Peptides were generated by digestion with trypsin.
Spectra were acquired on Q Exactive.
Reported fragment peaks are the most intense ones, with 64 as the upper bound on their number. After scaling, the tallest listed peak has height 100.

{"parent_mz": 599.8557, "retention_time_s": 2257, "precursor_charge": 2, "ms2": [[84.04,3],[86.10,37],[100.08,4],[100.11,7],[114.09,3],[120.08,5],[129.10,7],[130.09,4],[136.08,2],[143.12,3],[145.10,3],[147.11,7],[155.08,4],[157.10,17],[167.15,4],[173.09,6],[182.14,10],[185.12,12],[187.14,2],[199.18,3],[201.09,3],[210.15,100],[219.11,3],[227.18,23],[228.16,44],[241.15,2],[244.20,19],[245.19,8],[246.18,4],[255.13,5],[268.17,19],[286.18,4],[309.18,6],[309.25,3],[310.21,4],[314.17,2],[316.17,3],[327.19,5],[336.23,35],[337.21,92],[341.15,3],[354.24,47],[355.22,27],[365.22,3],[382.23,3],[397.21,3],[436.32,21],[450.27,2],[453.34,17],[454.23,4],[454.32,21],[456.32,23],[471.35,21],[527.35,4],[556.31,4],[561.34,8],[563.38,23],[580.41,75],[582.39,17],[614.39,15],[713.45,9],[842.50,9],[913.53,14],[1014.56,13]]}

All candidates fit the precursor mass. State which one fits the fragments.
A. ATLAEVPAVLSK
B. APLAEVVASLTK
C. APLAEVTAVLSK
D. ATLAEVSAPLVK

Answer: D (ATLAEVSAPLVK).

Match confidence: 99%
Marked peaks: {"imm(E-H2O)": 84.04, "imm(L/I)": 86.10, "y1-H2O": 129.10, "y1-NH3": 130.09, "a2": 145.10, "y1": 147.11, "b2-H2O": 155.08, "b2": 173.09, "y2": 246.18, "b3-H2O": 268.17, "b3": 286.18, "y4": 456.32, "y5": 527.35, "y6": 614.39, "y7": 713.45, "y8": 842.50, "y9": 913.53}